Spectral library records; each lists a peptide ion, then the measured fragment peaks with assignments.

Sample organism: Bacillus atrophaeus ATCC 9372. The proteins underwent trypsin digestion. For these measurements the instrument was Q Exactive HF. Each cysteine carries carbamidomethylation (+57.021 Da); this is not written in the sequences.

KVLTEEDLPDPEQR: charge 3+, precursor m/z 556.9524
120.080 / 43
128.072 / 30
129.066 / 45
129.102 / 206
130.086 / 65
132.075 / 39
136.075 / 172
147.112 / 78
158.091 / 27 "y1-NH3"
175.118 / 113 "y1"
185.091 / 115 "internal-PD-CO"
185.164 / 65 "internal-VL-CO"
196.232 / 28
197.164 / 36
199.106 / 34
201.123 / 86 "internal-DL-CO"
202.382 / 25
213.086 / 178 "internal-PD"
213.160 / 76 "internal-VL"
226.084 / 30
226.155 / 35
229.118 / 63 "internal-DL"
244.092 / 101
249.159 / 56
265.138 / 89 "y4++"
303.177 / 131 "y2"
307.543 / 35
341.252 / 32 "b3"
343.162 / 37
348.693 / 57
371.179 / 185 "y6++"
391.758 / 30
426.199 / 34
440.219 / 31
461.738 / 271
475.166 / 49 "internal-TEED"
529.272 / 999 "y4"
534.773 / 31
543.269 / 112
559.318 / 75
588.248 / 73
644.297 / 126 "y5"
669.813 / 38
696.374 / 45
700.384 / 42 "b6"
741.349 / 367 "y6"
797.393 / 33 "b7-H2O"
811.408 / 30
815.413 / 377 "b7"
819.384 / 36
900.487 / 59
922.473 / 279
928.496 / 83 "b8"
929.488 / 55
1085.536 / 34
1096.381 / 34
1490.697 / 30
1497.362 / 35
Confidence: firm, 99%

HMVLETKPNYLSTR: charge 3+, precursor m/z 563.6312
129.102 / 493
129.113 / 28 "R immonium"
136.076 / 65 "Y immonium"
138.066 / 33
147.112 / 29
171.150 / 23
175.119 / 77 "y1"
185.165 / 65 "internal-VL-CO"
187.144 / 57
193.108 / 321
199.143 / 46
203.121 / 60 "internal-MV-CO"
204.134 / 28
212.103 / 89 "internal-PN"
212.138 / 27 "internal-TK-H2O"
213.159 / 74 "internal-VL"
215.139 / 24 "internal-LE-CO"
230.149 / 150 "internal-TK"
231.115 / 69 "internal-MV"
241.110 / 106 "a2"
243.136 / 41 "internal-LE"
252.079 / 23
269.106 / 406 "b2"
276.165 / 22 "y2"
323.171 / 31
342.200 / 24 "internal-VLE"
344.182 / 24 "internal-LET"
350.164 / 159 "b3-H2O"
363.198 / 89 "y3"
368.175 / 134 "b3"
375.165 / 50 "internal-PNY"
417.210 / 27 "y7-NH3++"
425.723 / 199 "y7++"
476.283 / 109 "y4"
481.255 / 95 "b4"
489.771 / 31 "y8++"
540.296 / 56 "y9++"
545.258 / 24
553.764 / 28
557.963 / 25
582.307 / 29 "a5"
595.803 / 21 "y10-H2O++"
596.314 / 22
604.809 / 36 "y10++"
605.319 / 28
610.300 / 135 "b5"
639.346 / 150 "y5"
649.326 / 29
661.357 / 139 "y11++"
684.372 / 24
693.339 / 62 "b6-H2O"
710.896 / 131 "y12++"
711.383 / 121
736.358 / 31 "y6-NH3"
753.386 / 173 "y6"
776.412 / 119 "y13++"
833.412 / 36 "y7-NH3"
839.438 / 31 "b7"
850.440 / 999 "y7"
978.535 / 76 "y8"
1079.582 / 87 "y9"
1208.617 / 88 "y10"
1321.696 / 41 "y11"
1322.678 / 25
Confidence: firm, 99%

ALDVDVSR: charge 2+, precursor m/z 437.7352
72.081 / 43 "V immonium"
84.081 / 13
86.097 / 596 "L/I immonium"
89.061 / 10
96.750 / 10
143.117 / 21
157.133 / 999 "a2"
158.092 / 18 "y1-NH3"
175.118 / 58 "y1"
185.128 / 293 "b2"
187.108 / 97 "internal-VS"
201.122 / 18 "internal-LD-CO"
215.102 / 28 "internal-DV"
229.118 / 47 "internal-LD"
245.123 / 37 "y2-NH3"
262.150 / 41 "y2"
300.155 / 174 "b3"
330.128 / 42 "internal-DVD"
343.206 / 12 "y3-H2O"
344.189 / 12 "y3-NH3"
361.219 / 214 "y3"
407.205 / 14
429.193 / 15
459.218 / 12 "y4-NH3"
476.245 / 238 "y4"
575.315 / 206 "y5"
626.156 / 12
672.332 / 15 "y6-H2O"
690.341 / 448 "y6"
Confidence: firm, 99%

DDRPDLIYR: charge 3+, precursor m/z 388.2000
84.045 / 22
84.081 / 42
86.097 / 999 "L/I immonium"
88.040 / 81 "a1"
98.984 / 37
112.087 / 25 "R-NH3 immonium"
115.087 / 36
116.071 / 23
120.081 / 31
129.054 / 25
129.102 / 69
130.086 / 25
136.076 / 100 "Y immonium"
147.113 / 58
158.092 / 42 "y1-NH3"
167.081 / 21
174.991 / 30
175.119 / 276 "y1"
185.056 / 64
197.128 / 84
199.180 / 24
203.067 / 28 "a2"
206.092 / 58
213.086 / 48 "internal-PD"
215.139 / 41
231.061 / 32 "b2"
249.158 / 40
252.995 / 28
255.108 / 20
260.197 / 60
272.124 / 30
299.061 / 22
300.121 / 23 "b5++"
303.145 / 23
321.155 / 94 "y2-NH3"
333.664 / 32
338.182 / 820 "y2"
342.666 / 31
352.124 / 29
355.069 / 37
357.211 / 23
369.192 / 66
370.133 / 21 "b3-NH3"
375.223 / 28
390.205 / 30
451.266 / 389 "y3"
466.770 / 90 "y7++"
484.215 / 115 "b4"
524.282 / 40 "y8++"
527.255 / 35
531.314 / 67
539.219 / 45
564.202 / 35
564.350 / 58 "y4"
581.229 / 36 "b5-H2O"
582.225 / 20
597.301 / 27
599.242 / 669 "b5"
652.307 / 32
679.376 / 30 "y5"
684.330 / 21 "a6"
694.314 / 34 "b6-H2O"
712.326 / 231 "b6"
717.429 / 20
Confidence: firm, 99%

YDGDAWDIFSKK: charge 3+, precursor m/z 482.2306
102.055 / 33
110.071 / 91
119.049 / 71
120.081 / 95 "F immonium"
127.049 / 41
129.102 / 272 "y1-H2O"
130.065 / 99
130.086 / 56 "y1-NH3"
132.082 / 28
136.075 / 999 "Y immonium"
143.118 / 25
145.060 / 30 "internal-DG-CO"
147.044 / 39
147.112 / 65 "y1"
159.091 / 295 "W immonium"
173.055 / 72 "internal-DG"
175.119 / 128
187.087 / 47
201.123 / 96 "internal-DI-CO"
207.112 / 44
215.138 / 35
216.132 / 123 "internal-SK"
229.116 / 30 "internal-DI"
233.092 / 129
251.102 / 117 "a2"
257.004 / 31
258.123 / 46 "internal-AW"
275.207 / 67 "y2"
279.098 / 78 "b2"
288.081 / 167 "internal-DGD"
295.148 / 28
301.916 / 24
302.111 / 29 "internal-WD"
330.409 / 25
359.119 / 81 "internal-DGDA"
362.240 / 149 "y3"
363.200 / 33 "internal-FSK"
364.192 / 27
372.694 / 37
373.151 / 29 "internal-DAW"
378.469 / 27
383.215 / 34
452.224 / 34
465.253 / 41
473.202 / 31
497.771 / 35 "y8++"
509.307 / 229 "y4"
545.204 / 40
569.258 / 27
583.793 / 49 "y10++"
607.303 / 31
622.393 / 116 "y5"
641.306 / 78 "y11++"
641.816 / 29
737.416 / 266 "y6"
771.453 / 29
923.495 / 141 "y7"
994.530 / 44 "y8"
Confidence: firm, 99%